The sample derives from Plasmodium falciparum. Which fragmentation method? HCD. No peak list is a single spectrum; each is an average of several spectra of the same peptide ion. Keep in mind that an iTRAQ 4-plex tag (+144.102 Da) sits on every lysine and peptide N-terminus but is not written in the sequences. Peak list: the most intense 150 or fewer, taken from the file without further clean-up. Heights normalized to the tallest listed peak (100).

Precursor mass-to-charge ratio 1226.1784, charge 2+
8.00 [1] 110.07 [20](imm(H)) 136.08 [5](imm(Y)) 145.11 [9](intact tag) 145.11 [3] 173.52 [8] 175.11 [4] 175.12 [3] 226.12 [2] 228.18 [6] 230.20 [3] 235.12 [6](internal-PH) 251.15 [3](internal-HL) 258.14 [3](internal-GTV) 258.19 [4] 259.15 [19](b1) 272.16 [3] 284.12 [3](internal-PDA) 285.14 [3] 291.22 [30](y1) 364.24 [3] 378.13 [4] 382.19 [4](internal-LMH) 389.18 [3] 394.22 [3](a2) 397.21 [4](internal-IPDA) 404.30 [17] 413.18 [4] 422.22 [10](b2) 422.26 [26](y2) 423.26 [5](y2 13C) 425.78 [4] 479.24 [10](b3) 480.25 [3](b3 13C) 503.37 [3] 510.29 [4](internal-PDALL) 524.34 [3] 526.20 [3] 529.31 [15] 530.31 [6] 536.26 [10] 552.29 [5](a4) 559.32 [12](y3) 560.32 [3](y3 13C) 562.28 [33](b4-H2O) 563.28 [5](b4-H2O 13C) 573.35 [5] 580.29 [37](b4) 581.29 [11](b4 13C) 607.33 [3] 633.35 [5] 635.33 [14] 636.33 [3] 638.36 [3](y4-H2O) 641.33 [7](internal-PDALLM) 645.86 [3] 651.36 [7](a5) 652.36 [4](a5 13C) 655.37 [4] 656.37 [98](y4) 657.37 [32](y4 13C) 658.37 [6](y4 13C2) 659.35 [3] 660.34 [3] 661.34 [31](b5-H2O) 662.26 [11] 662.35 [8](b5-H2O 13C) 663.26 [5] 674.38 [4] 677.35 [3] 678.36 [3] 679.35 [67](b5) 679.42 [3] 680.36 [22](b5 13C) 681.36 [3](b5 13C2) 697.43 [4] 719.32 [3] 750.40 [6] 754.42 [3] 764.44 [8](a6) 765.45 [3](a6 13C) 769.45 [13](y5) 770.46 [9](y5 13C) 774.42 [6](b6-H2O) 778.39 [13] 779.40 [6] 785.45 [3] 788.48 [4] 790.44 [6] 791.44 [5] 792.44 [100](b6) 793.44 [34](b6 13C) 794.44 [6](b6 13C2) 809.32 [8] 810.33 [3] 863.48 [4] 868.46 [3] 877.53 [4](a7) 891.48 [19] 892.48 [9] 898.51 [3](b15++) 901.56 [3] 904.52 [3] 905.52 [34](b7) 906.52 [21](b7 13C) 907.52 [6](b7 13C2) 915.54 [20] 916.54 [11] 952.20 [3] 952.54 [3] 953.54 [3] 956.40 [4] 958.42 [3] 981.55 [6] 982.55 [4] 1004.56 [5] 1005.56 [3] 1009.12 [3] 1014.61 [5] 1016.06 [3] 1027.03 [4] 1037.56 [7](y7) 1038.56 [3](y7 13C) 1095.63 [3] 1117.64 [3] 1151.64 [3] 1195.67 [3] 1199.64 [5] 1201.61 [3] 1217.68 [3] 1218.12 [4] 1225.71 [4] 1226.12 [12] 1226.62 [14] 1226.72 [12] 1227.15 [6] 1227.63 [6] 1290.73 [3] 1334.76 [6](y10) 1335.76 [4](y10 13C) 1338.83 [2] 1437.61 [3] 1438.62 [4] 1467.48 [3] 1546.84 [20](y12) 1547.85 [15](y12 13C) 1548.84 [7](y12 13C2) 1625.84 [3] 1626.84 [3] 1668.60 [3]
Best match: NYGTVLIPDALLMHLPHMK
Conf.: confident
PTMs: only the fixed ones; Chemical formula: C107[13C]6H183N27[15N]2O27S2; Share of listed intensity explained: 65%; Order taken from the database: P8-D9, A10-L12, M13-H14